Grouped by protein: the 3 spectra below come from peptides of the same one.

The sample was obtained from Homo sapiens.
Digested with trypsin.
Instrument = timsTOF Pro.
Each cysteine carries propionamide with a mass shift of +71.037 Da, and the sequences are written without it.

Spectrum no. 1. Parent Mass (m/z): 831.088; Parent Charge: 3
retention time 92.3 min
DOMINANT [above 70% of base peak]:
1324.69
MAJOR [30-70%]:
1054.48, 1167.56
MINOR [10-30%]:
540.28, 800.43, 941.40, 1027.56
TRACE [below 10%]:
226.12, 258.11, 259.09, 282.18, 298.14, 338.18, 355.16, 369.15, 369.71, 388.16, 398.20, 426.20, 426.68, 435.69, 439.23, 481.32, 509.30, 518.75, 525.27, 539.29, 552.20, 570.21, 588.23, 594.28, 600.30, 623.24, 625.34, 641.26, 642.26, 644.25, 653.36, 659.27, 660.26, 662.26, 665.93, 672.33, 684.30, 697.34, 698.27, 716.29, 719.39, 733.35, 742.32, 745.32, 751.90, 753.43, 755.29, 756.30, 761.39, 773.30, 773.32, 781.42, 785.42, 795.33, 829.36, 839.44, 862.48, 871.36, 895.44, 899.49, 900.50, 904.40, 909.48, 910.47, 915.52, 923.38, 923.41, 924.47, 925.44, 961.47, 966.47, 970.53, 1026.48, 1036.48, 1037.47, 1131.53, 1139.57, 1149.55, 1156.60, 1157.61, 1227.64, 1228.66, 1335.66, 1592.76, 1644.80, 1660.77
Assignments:
- y12, 1324.69
- b14, 1167.56
- b13, 1054.48
- b12, 941.40
- y6, 800.43
- y9, 1027.56
- y4, 540.28
- y5, 653.36
- b14-H2O, 1149.55
- b10, 773.30
- y13^2, 719.39
- y7, 899.49
- b19, 1592.76
- y8, 970.53
- internal PAEG, 355.16
- y3, 439.23
- b12-H2O, 923.38
- internal PAEGA, 426.20
- internal PAE, 298.14
- a13, 1026.48
- internal PAEGAV, 525.27
- y10, 1156.60
- b10-H2O, 755.29
- b9-H2O, 698.27
- b7, 588.23
- b4-H2O, 369.15
- y10-NH3, 1139.57
- b7-H2O, 570.21
- b9, 716.29
- internal PAL, 282.18
- b13-H2O, 1036.48
- y2, 338.18
- b2, 259.09
- b8, 659.27
- b16, 1335.66
- b8-H2O, 641.26
- y11, 1227.64
Top candidate: EEGAGGSAGGPALLPAEGAVFLTTYR - 99%

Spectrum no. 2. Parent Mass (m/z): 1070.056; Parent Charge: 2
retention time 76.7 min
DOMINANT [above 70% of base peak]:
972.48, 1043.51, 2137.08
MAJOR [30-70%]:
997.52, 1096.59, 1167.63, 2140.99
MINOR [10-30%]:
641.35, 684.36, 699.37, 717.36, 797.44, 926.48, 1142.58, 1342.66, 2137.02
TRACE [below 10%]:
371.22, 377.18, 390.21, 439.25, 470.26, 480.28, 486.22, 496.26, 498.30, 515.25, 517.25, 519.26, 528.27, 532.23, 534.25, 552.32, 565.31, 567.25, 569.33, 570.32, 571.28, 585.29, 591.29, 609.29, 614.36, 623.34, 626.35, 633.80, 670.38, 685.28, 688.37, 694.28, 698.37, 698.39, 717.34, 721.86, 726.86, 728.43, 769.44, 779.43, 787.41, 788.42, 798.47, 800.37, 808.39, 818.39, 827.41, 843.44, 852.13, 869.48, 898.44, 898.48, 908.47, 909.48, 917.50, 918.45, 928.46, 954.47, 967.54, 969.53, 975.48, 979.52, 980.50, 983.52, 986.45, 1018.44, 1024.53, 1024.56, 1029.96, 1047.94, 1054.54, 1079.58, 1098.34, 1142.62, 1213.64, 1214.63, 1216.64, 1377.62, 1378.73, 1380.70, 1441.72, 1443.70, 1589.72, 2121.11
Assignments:
- y10, 972.48
- y11, 1043.51
- b11, 1096.59
- b10, 997.52
- b12, 1167.63
- b8, 797.44
- y12, 1142.58
- y14, 1342.66
- b9, 926.48
- y7, 717.36
- b7, 698.37
- b6, 569.33
- a8, 769.44
- b5, 498.30
- y13, 1213.64
- y15, 1441.72
- b10-H2O, 979.52
- a7, 670.38
- b9-H2O, 908.47
- b8-H2O, 779.43
- y5, 519.26
- y10-H2O, 954.47
- a10, 969.53
- b5-H2O, 480.28
Top candidate: GVIDLAEVEAVAPGTPTM[Oxidation]GAPK - 99%

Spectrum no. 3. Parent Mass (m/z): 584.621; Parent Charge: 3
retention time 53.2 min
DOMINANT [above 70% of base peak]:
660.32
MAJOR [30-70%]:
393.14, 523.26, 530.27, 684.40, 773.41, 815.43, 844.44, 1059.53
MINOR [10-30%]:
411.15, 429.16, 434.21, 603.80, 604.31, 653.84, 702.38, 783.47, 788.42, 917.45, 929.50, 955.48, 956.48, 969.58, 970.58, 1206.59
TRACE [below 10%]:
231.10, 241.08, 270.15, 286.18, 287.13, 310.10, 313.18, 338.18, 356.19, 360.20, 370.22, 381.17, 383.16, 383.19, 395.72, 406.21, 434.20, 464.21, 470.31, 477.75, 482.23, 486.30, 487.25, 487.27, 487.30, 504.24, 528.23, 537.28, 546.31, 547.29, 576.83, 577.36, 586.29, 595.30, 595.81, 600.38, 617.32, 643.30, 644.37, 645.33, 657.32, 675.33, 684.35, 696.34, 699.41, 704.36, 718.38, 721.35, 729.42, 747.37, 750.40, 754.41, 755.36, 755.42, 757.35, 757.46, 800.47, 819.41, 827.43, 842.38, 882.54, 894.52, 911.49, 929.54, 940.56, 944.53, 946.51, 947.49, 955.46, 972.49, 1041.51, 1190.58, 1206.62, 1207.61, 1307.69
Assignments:
- y5, 660.32
- y7, 844.44
- y6, 773.41
- y4, 523.26
- y9^2, 530.27
- y9, 1059.53
- y10^2+i, 604.31
- y10^2, 603.80
- y8-NH3, 955.48
- b4-H2O, 429.16
- y10, 1206.59
- y9-H2O, 1041.51
- a2, 231.10
- y3, 360.20
- y8, 972.49
- b2-H2O, 241.08
- y10-NH3^2, 595.30
- y5-NH3, 643.30
- internal SQA, 287.13
- b5-H2O, 528.23
- y7-NH3, 827.43
- y13^2, 747.37
Top candidate: EESTVFSQAIHYANR - 99%

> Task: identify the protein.
Myotubularin-related protein 5 (SBF1, O95248).